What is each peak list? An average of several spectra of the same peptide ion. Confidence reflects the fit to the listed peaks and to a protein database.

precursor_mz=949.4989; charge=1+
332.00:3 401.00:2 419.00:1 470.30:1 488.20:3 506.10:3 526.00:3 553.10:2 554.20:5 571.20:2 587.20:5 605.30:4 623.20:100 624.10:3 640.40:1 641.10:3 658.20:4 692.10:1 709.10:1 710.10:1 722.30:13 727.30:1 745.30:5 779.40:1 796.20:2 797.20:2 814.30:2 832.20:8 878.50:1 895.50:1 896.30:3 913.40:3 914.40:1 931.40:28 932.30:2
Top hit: QVVPFSSSV
Certainty: 0.99
Molecular formula: C43H68N10O14; Share of listed intensity explained: 73%; Taxon: Rattus norvegicus; Residues the ladder does not order: Q1-V2, P4-F5
Identified fragments:
mz,ion
623.20,y6+
931.40,precursor-H2O+
722.30,y7+
832.20,b8+
745.30,b7+
658.20,b6+
624.10,y6+ iso1
571.20,b5+

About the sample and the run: Sample organism: Rattus norvegicus. Fragmented using CID. MS2 resolution: low (0.5 m/z tolerance).